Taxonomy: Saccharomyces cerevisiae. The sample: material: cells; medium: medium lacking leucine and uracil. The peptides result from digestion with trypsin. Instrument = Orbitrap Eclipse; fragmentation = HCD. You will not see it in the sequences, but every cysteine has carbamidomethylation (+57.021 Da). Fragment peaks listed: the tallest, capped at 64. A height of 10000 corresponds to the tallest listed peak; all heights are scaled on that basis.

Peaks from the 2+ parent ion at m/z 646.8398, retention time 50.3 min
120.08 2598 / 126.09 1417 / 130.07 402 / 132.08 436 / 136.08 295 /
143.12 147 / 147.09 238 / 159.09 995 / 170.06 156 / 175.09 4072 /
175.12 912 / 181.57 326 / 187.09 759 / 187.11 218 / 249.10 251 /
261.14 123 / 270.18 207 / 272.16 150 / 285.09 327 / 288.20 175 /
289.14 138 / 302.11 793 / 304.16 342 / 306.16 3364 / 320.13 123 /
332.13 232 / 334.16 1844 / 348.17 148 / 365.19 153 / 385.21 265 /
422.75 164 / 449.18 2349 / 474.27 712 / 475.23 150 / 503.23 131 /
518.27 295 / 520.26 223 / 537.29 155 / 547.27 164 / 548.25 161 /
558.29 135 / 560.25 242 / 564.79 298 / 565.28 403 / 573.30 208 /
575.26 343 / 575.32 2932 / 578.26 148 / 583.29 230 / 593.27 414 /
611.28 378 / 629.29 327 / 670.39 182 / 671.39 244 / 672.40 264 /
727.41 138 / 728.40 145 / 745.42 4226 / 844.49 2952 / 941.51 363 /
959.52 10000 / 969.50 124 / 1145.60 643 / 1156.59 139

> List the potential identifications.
{"FWDVK[+42.0106]TK[+42.0106]ER": "90%"}

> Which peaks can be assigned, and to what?
120.08 imm(F)
126.09 imm(K(ac)-NH3)
143.12 imm(K(ac))
159.09 imm(W)
175.12 y1
270.18 int VK[+42.0106]
272.16 int K[+42.0106]T
302.11 int WD
304.16 y2
306.16 a2
334.16 b2
385.21 int DVK[+42.0106]
422.75 y6++
449.18 b3
474.27 y3
520.26 a4
548.25 b4
558.29 y4-NH3
564.79 y8-NH3++
573.30 y8++
575.32 y4
727.41 y5-H2O
728.40 y5-NH3
745.42 y5
844.49 y6
941.51 y7-H2O
959.52 y7
1145.60 y8

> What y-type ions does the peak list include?
y1, y2, y3, y4, y5, y6, y7 and y8.

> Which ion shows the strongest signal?
The ion at m/z 959.52 is y7, corresponding to the last 7 residues (DVKTKER), charge 1+.